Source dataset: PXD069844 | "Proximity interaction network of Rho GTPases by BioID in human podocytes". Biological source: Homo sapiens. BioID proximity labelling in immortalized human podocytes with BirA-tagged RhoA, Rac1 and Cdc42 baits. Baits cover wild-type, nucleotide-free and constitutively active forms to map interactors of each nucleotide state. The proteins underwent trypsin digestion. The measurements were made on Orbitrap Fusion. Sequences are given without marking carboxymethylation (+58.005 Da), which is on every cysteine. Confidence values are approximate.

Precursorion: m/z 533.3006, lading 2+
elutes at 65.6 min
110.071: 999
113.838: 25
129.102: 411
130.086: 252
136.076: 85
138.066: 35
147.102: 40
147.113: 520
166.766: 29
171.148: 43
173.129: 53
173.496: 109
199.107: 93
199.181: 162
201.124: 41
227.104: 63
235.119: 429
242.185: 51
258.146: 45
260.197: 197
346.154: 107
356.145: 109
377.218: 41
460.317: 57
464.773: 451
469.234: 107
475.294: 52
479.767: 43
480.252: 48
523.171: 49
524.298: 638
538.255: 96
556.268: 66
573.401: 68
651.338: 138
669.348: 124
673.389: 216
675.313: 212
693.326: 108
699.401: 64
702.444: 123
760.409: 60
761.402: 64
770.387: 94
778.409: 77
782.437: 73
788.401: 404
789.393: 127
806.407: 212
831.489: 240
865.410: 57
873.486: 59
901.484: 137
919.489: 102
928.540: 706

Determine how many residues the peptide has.
Number of residues: 9.

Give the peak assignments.
147.113 → y(1) +K
260.197 → y(2) +L
460.317 → y(4) +SL
573.401 → y(5) +L
702.444 → y(6) +E
831.489 → y(7) +E
928.540 → y(8) +P
464.773 → y(8)(2+)
235.119 → b(2) +HP
693.326 → b(6)
806.407 → b(7) +L
919.489 → b(8) +L
129.102 → y(1)-H2O
130.086 → y(1)-NH3
346.154 → b(3)-H2O
675.313 → b(6)-H2O
788.401 → b(7)-H2O
901.484 → b(8)-H2O
778.409 → a(7)
524.298 → parent-H2O(2+)
173.129 → LS-CO internal
199.107 → PE-CO internal
201.124 → LS internal
227.104 → PE internal
356.145 → PEE internal
469.234 → PEEL internal
556.268 → PEELS internal
669.348 → PEELSL internal
110.071 → immonium H

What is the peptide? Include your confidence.
HPEELSLLK
Chance of being right: 99%